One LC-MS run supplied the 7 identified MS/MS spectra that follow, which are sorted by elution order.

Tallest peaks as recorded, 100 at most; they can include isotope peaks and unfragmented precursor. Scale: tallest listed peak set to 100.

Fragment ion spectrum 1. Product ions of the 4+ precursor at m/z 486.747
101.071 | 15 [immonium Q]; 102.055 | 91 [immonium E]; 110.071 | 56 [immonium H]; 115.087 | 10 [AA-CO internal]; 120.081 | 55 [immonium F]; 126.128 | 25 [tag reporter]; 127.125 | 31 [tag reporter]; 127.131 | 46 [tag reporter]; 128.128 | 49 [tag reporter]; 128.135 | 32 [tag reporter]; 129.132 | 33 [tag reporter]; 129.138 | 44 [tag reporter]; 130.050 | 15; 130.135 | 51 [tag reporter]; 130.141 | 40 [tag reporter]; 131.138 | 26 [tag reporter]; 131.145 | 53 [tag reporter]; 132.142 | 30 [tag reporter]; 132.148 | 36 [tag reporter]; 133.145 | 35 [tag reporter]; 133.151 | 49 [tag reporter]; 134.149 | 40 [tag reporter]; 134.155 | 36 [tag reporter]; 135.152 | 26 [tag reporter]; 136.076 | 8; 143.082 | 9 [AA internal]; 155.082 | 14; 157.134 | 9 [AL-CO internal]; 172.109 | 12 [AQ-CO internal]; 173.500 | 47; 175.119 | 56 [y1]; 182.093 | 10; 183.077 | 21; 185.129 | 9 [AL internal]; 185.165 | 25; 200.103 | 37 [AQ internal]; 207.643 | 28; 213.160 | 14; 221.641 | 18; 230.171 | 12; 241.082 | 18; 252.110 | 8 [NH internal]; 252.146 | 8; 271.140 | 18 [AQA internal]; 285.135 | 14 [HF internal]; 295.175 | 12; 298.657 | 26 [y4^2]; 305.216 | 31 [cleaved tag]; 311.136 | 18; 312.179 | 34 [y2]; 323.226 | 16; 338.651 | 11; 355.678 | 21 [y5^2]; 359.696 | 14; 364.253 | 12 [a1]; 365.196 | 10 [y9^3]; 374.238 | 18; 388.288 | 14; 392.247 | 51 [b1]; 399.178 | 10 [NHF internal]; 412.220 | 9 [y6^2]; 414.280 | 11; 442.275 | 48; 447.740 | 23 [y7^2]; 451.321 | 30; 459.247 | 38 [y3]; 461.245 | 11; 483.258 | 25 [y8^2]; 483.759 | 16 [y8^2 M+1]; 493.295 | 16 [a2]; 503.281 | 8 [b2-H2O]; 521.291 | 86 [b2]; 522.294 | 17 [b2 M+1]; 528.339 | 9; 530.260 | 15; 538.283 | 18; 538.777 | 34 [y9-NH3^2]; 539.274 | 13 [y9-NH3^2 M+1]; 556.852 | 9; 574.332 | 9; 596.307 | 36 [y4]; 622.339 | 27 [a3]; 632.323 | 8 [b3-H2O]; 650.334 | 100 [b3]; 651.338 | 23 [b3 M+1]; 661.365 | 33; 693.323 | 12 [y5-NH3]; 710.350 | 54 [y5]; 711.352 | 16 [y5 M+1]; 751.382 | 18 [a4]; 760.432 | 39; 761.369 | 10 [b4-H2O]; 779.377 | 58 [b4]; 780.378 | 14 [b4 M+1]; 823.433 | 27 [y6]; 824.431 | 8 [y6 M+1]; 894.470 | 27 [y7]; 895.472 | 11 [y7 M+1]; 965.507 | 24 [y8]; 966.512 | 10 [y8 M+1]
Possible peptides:
1. [TMTpro]-SEEEAQAALNHFHR at M+1	99%

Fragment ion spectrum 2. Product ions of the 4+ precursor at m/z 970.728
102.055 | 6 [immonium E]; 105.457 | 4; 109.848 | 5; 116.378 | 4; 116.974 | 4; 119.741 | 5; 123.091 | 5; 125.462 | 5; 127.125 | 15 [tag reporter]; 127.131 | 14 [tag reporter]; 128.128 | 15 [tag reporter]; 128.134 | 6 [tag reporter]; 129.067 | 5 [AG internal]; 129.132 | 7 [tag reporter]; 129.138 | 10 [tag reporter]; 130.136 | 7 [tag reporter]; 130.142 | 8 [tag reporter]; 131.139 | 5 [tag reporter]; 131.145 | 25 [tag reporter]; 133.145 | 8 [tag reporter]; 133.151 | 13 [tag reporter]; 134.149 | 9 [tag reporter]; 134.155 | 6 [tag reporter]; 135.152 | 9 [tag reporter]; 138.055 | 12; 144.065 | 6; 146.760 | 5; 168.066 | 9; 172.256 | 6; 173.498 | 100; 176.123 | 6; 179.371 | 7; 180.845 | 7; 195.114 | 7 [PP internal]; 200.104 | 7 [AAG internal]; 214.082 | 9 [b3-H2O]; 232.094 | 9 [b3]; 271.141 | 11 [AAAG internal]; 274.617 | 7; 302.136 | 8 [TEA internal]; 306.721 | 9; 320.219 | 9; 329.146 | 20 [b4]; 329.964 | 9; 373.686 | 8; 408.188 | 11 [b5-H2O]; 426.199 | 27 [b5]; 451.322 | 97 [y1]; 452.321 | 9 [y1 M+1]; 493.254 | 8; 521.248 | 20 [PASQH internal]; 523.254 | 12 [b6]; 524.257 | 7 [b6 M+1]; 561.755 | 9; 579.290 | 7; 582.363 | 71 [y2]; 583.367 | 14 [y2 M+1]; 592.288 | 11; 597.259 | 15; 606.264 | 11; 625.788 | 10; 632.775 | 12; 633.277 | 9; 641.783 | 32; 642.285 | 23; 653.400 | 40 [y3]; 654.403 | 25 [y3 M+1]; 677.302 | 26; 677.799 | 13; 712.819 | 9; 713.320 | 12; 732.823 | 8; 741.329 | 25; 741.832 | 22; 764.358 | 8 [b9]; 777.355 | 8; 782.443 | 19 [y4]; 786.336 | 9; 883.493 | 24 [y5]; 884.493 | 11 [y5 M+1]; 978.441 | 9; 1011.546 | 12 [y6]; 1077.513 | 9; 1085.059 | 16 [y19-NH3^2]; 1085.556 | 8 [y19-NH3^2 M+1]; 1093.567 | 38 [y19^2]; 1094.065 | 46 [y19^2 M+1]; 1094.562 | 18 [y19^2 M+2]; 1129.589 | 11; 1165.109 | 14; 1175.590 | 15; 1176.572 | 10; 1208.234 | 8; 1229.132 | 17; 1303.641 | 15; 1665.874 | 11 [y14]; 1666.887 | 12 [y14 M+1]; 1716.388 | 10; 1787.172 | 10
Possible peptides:
1. SSGPPPPSGSSGSEAAAGAAAPASQHPATGTGAVQTEAMK[TMTpro]	90%

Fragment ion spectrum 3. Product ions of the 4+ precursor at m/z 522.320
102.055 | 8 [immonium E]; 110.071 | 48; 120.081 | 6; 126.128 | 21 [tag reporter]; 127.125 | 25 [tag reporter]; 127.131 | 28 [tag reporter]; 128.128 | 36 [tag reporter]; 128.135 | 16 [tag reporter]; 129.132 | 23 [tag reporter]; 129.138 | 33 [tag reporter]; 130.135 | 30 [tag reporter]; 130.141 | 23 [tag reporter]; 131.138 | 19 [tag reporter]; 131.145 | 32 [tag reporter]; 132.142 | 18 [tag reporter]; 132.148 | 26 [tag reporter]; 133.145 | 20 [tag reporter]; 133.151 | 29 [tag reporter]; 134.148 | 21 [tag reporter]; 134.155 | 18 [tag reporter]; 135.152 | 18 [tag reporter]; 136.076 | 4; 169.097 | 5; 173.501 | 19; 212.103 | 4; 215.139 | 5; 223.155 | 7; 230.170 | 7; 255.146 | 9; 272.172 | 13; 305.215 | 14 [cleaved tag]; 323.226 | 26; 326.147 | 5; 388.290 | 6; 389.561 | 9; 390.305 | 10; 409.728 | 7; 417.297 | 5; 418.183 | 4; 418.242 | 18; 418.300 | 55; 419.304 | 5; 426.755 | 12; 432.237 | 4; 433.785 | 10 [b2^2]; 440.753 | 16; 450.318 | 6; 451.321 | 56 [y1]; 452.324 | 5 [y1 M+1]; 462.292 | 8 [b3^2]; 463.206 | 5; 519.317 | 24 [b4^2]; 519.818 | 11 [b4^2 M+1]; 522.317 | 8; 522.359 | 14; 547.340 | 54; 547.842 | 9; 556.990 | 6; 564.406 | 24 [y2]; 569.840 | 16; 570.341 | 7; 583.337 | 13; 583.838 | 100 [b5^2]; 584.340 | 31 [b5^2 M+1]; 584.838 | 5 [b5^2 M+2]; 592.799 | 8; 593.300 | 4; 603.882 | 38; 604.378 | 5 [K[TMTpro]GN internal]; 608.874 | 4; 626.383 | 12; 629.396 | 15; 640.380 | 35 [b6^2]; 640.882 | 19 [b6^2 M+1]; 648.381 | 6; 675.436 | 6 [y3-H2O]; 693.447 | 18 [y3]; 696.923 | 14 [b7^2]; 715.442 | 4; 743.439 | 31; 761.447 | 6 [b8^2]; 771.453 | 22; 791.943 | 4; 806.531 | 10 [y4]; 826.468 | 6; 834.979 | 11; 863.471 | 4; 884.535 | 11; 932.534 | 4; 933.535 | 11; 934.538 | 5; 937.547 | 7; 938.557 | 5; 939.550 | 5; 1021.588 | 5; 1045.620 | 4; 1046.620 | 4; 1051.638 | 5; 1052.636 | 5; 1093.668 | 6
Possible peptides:
1. [TMTpro]-EK[TMTpro]GNEILELK[TMTpro] at M+1	90%

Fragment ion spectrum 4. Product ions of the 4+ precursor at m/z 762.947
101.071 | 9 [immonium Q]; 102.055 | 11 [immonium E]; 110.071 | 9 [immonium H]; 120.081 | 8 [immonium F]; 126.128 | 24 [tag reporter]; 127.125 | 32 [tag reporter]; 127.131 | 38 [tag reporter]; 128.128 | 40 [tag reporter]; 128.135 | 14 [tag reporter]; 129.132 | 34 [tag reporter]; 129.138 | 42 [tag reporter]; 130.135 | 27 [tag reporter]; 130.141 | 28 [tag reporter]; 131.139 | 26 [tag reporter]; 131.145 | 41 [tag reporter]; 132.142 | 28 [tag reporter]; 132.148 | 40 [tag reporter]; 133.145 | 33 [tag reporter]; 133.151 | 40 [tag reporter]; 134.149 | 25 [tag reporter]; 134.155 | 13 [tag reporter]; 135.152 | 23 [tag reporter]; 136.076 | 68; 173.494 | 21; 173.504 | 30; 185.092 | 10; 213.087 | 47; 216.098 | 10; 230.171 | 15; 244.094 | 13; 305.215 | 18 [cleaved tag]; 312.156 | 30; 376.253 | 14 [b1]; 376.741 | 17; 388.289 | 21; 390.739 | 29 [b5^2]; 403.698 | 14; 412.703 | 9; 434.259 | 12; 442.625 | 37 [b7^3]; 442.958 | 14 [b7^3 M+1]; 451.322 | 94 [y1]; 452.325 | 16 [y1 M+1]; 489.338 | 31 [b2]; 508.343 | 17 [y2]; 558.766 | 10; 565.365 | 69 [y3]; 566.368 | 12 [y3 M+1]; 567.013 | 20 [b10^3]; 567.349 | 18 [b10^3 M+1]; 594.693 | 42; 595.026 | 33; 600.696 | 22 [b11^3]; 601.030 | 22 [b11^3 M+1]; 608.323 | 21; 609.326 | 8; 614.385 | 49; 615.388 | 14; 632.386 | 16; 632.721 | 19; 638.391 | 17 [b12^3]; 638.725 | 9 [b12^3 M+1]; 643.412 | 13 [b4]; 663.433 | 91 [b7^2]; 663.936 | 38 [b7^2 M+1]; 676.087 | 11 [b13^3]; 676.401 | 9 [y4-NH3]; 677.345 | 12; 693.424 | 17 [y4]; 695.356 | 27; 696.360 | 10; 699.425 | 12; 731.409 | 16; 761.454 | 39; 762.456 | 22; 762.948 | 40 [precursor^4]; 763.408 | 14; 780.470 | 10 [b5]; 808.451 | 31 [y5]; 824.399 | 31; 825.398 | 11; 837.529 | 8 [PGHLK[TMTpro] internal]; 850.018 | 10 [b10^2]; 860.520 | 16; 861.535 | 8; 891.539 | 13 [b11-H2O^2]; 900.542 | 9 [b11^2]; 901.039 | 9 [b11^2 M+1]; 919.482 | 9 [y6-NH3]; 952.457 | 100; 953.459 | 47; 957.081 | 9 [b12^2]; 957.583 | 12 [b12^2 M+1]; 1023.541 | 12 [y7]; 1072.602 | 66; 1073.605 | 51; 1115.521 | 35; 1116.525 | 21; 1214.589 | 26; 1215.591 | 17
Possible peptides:
1. [TMTpro]-ALPGHLK[TMTpro]PFETLLSQN[Deamidated]QGGK[TMTpro]	95%

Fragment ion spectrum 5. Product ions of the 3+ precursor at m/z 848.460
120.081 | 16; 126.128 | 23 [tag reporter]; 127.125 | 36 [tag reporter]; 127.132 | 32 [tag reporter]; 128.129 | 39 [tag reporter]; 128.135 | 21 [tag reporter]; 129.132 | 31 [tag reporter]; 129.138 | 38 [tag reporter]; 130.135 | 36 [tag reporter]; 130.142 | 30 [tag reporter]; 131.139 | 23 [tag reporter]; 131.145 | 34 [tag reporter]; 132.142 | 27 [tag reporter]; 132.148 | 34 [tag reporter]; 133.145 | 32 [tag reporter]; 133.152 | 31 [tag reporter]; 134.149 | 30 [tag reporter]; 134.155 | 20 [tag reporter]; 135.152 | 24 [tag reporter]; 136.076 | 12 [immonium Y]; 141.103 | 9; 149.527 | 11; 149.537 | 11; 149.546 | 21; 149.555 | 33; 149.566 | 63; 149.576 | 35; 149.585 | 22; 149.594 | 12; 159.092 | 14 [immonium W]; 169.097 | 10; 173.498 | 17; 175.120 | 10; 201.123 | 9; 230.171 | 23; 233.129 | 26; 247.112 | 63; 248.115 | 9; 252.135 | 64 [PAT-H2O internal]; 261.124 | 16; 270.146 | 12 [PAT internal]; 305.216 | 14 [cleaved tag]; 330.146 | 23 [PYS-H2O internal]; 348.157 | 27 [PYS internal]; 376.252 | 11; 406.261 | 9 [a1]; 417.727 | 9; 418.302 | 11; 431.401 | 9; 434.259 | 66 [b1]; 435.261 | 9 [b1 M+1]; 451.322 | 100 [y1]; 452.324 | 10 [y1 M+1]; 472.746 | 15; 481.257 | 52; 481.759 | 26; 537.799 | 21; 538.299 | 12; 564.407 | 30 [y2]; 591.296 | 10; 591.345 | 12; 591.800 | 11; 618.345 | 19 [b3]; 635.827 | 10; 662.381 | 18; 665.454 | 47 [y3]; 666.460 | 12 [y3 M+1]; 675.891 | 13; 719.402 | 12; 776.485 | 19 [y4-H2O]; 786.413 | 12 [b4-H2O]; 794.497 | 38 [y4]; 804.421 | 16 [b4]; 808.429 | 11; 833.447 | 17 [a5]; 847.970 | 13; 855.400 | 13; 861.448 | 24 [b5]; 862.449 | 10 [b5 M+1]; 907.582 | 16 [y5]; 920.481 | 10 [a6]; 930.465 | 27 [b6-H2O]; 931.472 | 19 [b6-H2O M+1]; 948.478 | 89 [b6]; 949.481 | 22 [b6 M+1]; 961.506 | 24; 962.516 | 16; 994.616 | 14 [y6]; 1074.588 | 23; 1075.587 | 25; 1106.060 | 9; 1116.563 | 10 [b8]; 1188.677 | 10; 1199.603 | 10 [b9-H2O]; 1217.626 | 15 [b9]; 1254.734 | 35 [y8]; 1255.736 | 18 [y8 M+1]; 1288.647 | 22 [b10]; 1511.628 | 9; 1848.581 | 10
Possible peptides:
1. [TMTpro]-EPSWGSPATAPYSLETLK[TMTpro] at M+1	99%

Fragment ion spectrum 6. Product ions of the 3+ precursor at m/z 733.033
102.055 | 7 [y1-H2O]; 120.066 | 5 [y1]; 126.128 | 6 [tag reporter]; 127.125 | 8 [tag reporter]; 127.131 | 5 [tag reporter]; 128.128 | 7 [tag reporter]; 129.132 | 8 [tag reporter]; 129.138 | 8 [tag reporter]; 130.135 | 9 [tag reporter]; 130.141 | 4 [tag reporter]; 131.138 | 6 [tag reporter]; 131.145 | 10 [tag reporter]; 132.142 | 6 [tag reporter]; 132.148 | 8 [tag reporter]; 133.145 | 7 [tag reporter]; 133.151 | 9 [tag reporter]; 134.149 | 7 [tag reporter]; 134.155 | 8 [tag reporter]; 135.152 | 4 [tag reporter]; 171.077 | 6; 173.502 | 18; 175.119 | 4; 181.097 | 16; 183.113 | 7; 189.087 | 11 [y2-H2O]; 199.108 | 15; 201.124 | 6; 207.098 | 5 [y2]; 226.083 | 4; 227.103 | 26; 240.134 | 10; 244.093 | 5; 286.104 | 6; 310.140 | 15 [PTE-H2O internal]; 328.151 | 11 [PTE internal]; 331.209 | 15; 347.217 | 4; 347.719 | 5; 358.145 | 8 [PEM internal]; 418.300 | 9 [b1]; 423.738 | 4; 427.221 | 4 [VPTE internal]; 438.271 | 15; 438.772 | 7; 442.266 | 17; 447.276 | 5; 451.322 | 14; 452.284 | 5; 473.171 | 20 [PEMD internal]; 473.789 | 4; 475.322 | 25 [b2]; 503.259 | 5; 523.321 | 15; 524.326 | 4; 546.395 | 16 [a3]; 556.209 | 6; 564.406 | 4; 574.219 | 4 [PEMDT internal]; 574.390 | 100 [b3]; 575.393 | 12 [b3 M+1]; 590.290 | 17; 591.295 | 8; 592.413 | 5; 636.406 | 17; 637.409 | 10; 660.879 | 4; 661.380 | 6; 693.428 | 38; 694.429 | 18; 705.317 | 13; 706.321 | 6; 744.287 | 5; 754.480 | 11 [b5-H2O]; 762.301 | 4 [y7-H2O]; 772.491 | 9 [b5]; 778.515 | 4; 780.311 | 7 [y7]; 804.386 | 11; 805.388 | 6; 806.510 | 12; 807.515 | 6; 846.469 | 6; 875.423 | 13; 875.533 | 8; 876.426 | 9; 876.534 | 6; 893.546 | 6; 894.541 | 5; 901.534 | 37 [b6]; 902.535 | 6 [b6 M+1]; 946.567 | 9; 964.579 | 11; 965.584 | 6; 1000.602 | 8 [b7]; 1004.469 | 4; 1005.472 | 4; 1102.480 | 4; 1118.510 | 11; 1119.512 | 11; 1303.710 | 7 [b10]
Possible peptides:
1. [TMTpro]-LGVPTEVSTDIPEMDTST at M+1	99%

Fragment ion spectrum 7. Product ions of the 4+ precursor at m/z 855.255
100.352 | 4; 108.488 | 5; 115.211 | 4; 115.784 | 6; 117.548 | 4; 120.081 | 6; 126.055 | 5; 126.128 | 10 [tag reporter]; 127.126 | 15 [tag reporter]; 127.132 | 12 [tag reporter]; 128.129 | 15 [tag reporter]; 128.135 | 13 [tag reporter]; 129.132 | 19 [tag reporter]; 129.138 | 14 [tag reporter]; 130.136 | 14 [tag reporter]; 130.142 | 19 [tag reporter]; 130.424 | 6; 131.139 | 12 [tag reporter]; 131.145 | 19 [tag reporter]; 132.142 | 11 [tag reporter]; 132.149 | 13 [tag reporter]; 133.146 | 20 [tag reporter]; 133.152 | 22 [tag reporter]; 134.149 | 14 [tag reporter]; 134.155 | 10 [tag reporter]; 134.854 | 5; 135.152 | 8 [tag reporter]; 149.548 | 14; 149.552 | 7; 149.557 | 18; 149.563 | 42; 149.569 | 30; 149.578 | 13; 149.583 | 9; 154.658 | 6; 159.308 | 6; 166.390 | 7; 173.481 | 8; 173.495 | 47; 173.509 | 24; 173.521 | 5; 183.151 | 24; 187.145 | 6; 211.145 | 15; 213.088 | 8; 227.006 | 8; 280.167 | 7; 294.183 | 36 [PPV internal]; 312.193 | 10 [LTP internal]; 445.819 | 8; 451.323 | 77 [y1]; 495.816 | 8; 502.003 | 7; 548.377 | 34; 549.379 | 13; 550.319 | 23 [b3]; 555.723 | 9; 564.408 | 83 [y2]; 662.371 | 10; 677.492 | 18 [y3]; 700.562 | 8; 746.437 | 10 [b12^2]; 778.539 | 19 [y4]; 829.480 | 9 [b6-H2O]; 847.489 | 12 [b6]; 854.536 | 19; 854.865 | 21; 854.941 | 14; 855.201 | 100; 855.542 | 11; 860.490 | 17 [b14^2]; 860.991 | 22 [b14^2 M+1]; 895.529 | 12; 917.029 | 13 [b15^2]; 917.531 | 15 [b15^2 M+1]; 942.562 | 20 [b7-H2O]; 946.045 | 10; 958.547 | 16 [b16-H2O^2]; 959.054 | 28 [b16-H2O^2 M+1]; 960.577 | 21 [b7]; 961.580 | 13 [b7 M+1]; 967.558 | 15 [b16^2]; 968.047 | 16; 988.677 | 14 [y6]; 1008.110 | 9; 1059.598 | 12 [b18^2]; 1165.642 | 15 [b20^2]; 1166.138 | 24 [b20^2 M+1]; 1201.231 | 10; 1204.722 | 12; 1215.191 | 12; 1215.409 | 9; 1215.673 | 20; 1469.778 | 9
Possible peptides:
1. [TMTpro]-ASSPISLPPVTHLDLTPSPDVPLTILK[TMTpro] at M+1	99%

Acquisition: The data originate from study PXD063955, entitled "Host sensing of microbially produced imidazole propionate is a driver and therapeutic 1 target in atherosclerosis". Sample species: Mus musculus. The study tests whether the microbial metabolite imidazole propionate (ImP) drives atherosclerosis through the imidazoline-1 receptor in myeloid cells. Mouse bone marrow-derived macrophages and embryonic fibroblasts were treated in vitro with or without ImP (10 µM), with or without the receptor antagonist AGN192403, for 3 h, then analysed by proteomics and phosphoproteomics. Peptides were generated by digestion with trypsin. Spectra were recorded on Orbitrap Fusion using HCD fragmentation.